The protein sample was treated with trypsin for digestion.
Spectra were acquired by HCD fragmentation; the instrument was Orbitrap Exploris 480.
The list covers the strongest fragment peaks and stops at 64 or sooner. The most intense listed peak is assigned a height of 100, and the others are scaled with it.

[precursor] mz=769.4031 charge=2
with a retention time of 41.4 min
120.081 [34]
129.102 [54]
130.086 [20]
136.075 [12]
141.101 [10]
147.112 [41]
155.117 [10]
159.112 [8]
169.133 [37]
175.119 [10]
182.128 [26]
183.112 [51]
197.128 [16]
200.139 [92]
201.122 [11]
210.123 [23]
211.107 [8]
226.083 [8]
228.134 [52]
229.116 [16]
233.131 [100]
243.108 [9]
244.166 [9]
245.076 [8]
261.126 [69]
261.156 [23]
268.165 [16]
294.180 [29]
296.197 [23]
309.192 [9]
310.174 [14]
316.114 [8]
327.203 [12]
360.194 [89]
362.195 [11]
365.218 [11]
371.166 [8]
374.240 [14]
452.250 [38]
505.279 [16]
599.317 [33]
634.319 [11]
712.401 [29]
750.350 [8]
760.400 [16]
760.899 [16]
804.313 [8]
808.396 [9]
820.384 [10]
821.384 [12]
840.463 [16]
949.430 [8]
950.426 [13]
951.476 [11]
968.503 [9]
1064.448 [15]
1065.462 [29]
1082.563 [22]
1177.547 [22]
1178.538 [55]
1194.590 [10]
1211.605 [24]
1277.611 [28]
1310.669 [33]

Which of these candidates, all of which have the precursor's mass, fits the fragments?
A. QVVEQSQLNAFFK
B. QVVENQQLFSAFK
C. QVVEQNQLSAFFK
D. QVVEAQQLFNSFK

Best fit: B

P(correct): 99%
Interpreted peaks:
120.081: imm. F
129.102: y(1)-H2O
130.086: y(1)-NH3
147.112: y(1)
200.139: a(2)
201.122: int(VE-CO)
210.123: b(2)-H2O
211.107: b(2)-NH3
228.134: b(2)
229.116: int(VE)
243.108: int(NQ)
294.180: y(2)
309.192: b(3)-H2O
310.174: b(3)-NH3
327.203: b(3)
365.218: y(3)
371.166: int(NQQ)
452.250: y(4)
599.317: y(5)
712.401: y(6)
760.400: p-H2O 2+
760.899: p-H2O 2+ 13C
808.396: b(7)-H2O
840.463: y(7)
1082.563: y(9)
1211.605: y(10)
1310.669: y(11)